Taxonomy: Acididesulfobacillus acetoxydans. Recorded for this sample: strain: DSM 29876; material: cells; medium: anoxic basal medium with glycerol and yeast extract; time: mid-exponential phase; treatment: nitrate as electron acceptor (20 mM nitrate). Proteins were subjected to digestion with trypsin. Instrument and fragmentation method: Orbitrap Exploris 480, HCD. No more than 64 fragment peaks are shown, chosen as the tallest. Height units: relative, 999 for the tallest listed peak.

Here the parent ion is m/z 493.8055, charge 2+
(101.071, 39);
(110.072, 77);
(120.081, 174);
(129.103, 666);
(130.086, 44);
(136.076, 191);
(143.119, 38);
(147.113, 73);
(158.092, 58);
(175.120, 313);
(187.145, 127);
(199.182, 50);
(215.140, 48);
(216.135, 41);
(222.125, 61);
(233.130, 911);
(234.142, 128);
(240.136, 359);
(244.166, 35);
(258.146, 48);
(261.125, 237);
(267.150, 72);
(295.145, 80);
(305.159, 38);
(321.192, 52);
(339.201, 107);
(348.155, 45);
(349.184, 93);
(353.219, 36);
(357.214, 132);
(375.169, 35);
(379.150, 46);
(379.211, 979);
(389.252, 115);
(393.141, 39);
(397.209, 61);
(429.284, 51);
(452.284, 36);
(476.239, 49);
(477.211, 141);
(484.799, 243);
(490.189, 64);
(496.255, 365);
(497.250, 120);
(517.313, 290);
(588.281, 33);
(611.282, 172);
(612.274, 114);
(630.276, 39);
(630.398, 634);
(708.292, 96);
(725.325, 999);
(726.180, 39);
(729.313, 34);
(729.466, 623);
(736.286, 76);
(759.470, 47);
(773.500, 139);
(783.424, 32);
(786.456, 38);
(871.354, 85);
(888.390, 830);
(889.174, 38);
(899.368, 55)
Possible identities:
- EKVLQLTR | very strong, 99%
PTMs: none | Theoretical neutral mass: 985.5920 Da | Cleavages seen: 6 of 7 | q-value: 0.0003 | Source protein: GTPase Era (era, A0A8S0W5U0) | Taxon: Acididesulfobacillus acetoxydans | Residues the ladder does not order: L6-T7
Explained peaks:
ion	m/z
immonium Q	101.071
y1-NH3	158.092
y1	175.120
b2-H2O	240.136
b2	258.146
b3-H2O	339.201
b3	357.214
y3	389.252
y7^2	429.284
b4-H2O	452.284
parent-H2O^2	484.799
y4	517.313
y5	630.398
y6	729.466
Further peaks fit a co-eluting peptide: PYNDFSSR (2+, m/z 493.23): b2 261.125, y3 349.184, b3 375.169, y4 496.255, y5 611.282, y6 725.325, y7 888.390